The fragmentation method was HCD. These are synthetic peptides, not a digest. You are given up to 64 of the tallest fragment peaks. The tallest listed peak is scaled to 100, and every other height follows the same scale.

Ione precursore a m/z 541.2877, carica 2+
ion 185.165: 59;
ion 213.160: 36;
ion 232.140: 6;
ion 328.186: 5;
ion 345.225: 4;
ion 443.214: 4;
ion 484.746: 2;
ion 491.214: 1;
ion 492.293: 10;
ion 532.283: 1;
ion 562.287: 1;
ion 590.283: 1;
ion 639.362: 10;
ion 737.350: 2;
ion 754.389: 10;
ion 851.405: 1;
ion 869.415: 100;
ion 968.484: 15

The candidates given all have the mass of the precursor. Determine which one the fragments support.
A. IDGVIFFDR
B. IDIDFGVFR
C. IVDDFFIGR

Candidate C, IVDDFFIGR. Matched ions (b and y): 2 for A, 2 for B and 13 for C.

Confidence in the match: confident, 99%
Peak assignments: 232.140 [y2] | 345.225 [y3] | 492.293 [y4] | 639.362 [y5] | 754.389 [y6] | 869.415 [y7] | 968.484 [y8] | 484.746 [y8(2+)] | 213.160 [b2] | 328.186 [b3] | 443.214 [b4] | 590.283 [b5] | 737.350 [b6] | 851.405 [y7-H2O] | 185.165 [a2] | 562.287 [a5] | 532.283 [prec-H2O(2+)]